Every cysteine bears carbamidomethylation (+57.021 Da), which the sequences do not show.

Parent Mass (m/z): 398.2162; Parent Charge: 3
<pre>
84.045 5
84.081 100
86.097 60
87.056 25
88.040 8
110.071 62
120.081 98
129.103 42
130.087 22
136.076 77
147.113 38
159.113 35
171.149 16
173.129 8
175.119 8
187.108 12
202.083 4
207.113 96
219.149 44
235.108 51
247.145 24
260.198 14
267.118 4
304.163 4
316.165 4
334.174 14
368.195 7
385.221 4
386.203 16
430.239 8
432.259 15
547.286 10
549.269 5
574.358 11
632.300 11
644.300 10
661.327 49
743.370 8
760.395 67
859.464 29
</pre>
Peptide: VSFVVNDREK, high, 99%
Molecular formula: C52H85N15O17 | Precursor mass error: +1.7 ppm | Explained intensity: 53% | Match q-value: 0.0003 | Precursor neutral mass: 1191.627 Da
Assignments:
* 147.113 = y1
* 432.259 = y3
* 547.286 = y4
* 661.327 = y5
* 760.395 = y6
* 859.464 = y7
* 430.239 = y7++
* 187.108 = b2
* 334.174 = b3
* 129.103 = y1-H2O
* 130.087 = y1-NH3
* 644.300 = y5-NH3
* 316.165 = b3-H2O
* 743.370 = b7-H2O
* 159.113 = a2
* 84.045 = E-H2O immonium
* 84.081 = K-NH3 immonium
* 87.056 = N immonium
* 88.040 = D immonium
* 120.081 = F immonium

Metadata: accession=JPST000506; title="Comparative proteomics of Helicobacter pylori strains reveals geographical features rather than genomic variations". Sample conditions: organism: Helicobacter pylori. For digestion, trypsin was used.